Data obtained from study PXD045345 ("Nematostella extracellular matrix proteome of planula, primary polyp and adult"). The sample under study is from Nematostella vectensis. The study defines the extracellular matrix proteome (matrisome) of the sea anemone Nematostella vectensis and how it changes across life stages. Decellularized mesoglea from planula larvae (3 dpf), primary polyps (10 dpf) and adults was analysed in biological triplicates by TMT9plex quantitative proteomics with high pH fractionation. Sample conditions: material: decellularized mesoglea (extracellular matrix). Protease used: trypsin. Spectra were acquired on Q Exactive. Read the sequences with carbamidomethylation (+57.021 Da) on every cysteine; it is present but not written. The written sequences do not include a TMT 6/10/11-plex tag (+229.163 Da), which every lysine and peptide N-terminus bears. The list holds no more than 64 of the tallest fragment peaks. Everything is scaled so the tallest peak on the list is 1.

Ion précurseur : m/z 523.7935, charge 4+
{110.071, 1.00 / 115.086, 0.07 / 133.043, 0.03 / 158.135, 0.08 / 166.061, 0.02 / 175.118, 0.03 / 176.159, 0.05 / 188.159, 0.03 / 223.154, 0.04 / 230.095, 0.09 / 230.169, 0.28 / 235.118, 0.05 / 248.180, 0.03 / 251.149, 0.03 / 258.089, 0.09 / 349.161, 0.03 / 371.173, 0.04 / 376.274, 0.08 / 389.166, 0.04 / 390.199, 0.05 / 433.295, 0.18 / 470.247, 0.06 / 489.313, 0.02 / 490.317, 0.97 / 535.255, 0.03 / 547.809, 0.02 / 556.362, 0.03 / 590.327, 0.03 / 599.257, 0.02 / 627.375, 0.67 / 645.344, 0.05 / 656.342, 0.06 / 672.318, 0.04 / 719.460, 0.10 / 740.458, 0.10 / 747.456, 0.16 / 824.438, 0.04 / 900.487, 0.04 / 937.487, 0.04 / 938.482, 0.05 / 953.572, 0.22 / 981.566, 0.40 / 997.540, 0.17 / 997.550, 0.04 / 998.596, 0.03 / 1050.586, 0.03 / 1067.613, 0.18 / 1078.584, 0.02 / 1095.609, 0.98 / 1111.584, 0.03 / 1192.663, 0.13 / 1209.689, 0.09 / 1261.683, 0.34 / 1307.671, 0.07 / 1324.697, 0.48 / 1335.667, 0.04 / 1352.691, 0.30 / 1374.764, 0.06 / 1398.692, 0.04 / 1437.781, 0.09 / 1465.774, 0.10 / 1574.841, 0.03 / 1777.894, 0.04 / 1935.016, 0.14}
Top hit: CKPHNPCLHGGK
P(correct): 99%
Calculated mass: 2091.1439 Da | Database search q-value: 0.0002 | Precursor neutral mass: 2091.145 Da | Order not shown by the fragments: P3-H4
Assignments:
{110.071, 1.00 "imm(H)" / 115.086, 0.07 "n/a" / 133.043, 0.03 "imm(C(cam))" / 158.135, 0.08 "n/a" / 166.061, 0.02 "n/a" / 175.118, 0.03 "n/a" / 176.159, 0.05 "n/a" / 188.159, 0.03 "n/a" / 223.154, 0.04 "int(LH-CO)" / 230.095, 0.09 "int(PC-CO)" / 230.169, 0.28 "intact tag" / 235.118, 0.05 "int(PH)" / 248.180, 0.03 "n/a" / 251.149, 0.03 "int(LH)" / 258.089, 0.09 "int(PC)" / 349.161, 0.03 "int(PHN)" / 371.173, 0.04 "int(PCL)" / 376.274, 0.08 "y1" / 389.166, 0.04 "n/a" / 390.199, 0.05 "b1" / 433.295, 0.18 "y2" / 470.247, 0.06 "n/a" / 489.313, 0.02 "n/a" / 490.317, 0.97 "y3" / 535.255, 0.03 "n/a" / 547.809, 0.02 "n/a" / 556.362, 0.03 "n/a" / 590.327, 0.03 "n/a" / 599.257, 0.02 "n/a" / 627.375, 0.67 "y4" / 645.344, 0.05 "n/a" / 656.342, 0.06 "n/a" / 672.318, 0.04 "n/a" / 719.460, 0.10 "a2" / 740.458, 0.10 "y5" / 747.456, 0.16 "b2" / 824.438, 0.04 "n/a" / 900.487, 0.04 "y6" / 937.487, 0.04 "n/a" / 938.482, 0.05 "n/a" / 953.572, 0.22 "a4" / 981.566, 0.40 "b4" / 997.540, 0.17 "y7" / 997.550, 0.04 "n/a" / 998.596, 0.03 "n/a" / 1050.586, 0.03 "n/a" / 1067.613, 0.18 "a5" / 1078.584, 0.02 "b5-NH3" / 1095.609, 0.98 "b5" / 1111.584, 0.03 "y8" / 1192.663, 0.13 "b6" / 1209.689, 0.09 "n/a" / 1261.683, 0.34 "n/a" / 1307.671, 0.07 "n/a" / 1324.697, 0.48 "a7" / 1335.667, 0.04 "b7-NH3" / 1352.691, 0.30 "b7" / 1374.764, 0.06 "n/a" / 1398.692, 0.04 "n/a" / 1437.781, 0.09 "a8" / 1465.774, 0.10 "b8" / 1574.841, 0.03 "n/a" / 1777.894, 0.04 "n/a" / 1935.016, 0.14 "n/a"}